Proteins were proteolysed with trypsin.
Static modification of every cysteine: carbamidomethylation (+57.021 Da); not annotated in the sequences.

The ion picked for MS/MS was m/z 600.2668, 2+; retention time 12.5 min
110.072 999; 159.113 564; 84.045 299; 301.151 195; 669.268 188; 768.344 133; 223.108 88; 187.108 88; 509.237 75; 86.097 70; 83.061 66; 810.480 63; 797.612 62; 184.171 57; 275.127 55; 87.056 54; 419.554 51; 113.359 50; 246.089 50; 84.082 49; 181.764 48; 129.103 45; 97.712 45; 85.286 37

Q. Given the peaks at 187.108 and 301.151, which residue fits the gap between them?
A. gap=114.043; residue=asparagine (N); residue mass=114.043

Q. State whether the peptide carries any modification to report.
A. Modifications to report: none.

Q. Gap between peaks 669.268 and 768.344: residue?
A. The difference is 99.076, which corresponds to valine (V), residue mass 99.068.

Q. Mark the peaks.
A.
159.113,a(2)
301.151,b(3)
669.268,y(6)
768.344,y(7)
187.108,b(2)
509.237,y(5)
87.056,N immonium
84.082,K-NH3 immonium
129.103,y(1)-H2O

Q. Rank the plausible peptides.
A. SVNMVCGSSMK
ID confidence: very strong

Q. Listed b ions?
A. b2 and b3.